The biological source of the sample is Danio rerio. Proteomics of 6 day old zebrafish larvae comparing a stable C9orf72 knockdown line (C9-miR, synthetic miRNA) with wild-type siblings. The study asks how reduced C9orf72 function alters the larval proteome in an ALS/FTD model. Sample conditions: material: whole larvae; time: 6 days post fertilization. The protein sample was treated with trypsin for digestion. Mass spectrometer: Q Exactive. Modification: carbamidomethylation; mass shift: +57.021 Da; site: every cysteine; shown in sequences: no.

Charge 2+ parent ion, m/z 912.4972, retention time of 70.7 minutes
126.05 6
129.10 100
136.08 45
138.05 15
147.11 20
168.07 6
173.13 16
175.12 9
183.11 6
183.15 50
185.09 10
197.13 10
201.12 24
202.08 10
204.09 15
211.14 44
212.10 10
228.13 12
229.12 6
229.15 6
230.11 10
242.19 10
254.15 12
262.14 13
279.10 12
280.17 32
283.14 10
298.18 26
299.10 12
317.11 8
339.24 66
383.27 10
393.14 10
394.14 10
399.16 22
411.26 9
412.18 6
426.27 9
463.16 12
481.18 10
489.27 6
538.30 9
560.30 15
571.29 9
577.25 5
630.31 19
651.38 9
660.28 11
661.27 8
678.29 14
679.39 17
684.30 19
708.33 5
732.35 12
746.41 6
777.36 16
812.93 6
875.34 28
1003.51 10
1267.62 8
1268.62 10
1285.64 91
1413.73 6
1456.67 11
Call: LSPLKPNAGEASVANLDK
Reliability: high
Mods: none | Elemental formula: C79H134N22O27 | Mass error: +0.5 ppm | Backbone bonds with an ion: 10 of 17 | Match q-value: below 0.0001 | Organism: Danio rerio | Neutral mass: 1822.980 Da | Stretches of unproven order: L1-S2, P6-A8, G9-A11, S12-V13, N15-L16
Annotation: y1-H2O = 129.10 | y1 = 147.11 | a2 = 173.13 | b2-H2O = 183.11 | b2 = 201.12 | y2 = 262.14 | b3-H2O = 280.17 | int(PNA) = 283.14 | b3 = 298.18 | int(PLK) = 339.24 | a4 = 383.27 | b4 = 411.26 | int(SPLK) = 426.27 | y4 = 489.27 | y5 = 560.30 | y7 = 746.41 | y10 = 1003.51 | y13-H2O = 1267.62 | y13-NH3 = 1268.62 | y13 = 1285.64 | y14 = 1413.73